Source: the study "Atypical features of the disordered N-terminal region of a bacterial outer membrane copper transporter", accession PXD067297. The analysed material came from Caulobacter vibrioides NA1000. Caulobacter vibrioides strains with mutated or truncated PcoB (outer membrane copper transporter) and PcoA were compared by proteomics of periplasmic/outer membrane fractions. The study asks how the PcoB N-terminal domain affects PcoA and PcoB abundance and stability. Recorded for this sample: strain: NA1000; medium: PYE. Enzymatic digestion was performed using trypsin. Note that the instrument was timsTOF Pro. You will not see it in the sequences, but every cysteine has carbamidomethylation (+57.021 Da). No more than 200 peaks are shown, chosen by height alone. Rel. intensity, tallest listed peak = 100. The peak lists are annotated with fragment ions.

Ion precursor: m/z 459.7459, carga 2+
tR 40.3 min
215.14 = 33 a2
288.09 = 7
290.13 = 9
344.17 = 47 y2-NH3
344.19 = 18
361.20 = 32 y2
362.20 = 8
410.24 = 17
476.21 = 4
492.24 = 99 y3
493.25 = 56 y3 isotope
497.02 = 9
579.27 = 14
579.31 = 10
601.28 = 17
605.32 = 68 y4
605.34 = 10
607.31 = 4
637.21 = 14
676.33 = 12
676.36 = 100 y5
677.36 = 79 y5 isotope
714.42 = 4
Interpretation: EIALMWR - 99%
Modifications: none
Cleavages seen: 4 of 6
Protein: Phosphoenolpyruvate carboxylase (ppc, Q9A871)
Taxon: Caulobacter vibrioides